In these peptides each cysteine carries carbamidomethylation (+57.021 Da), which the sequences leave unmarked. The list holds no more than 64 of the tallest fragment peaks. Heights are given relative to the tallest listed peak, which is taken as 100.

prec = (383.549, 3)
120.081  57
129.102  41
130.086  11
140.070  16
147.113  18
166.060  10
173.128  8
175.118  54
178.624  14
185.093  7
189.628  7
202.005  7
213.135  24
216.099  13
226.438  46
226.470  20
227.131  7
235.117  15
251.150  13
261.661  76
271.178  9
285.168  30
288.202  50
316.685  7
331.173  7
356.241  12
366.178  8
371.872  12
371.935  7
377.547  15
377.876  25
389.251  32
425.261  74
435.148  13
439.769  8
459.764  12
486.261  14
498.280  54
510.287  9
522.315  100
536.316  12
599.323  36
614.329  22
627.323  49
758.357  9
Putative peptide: RQVNEPHIR - near certain, 99%
PTMs: none
Formula: C48H81N19O14
Bonds covered: 6 of 8
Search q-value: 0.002
Species: Homo sapiens
Observed mass: 1147.625 Da
Termini: one end was not made by the enzyme
Residues whose order the peaks leave open: R1-Q2, V3-N4
Peak assignments:
y4	522.315
y4++	261.661
y3	425.261
b4	498.280
y1	175.118
y2	288.202
b5	627.323
a5	599.323
b2	285.168
precursor-NH3+++	377.876
y3++	213.135
int PH	235.117
precursor-H2O+++	377.547
int HI	251.150
a3	356.241
y2-NH3	271.178

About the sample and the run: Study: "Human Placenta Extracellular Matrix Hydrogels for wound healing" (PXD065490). Sample from Homo sapiens. The proteins underwent trypsin digestion. The peptides were measured on Orbitrap Exploris 480.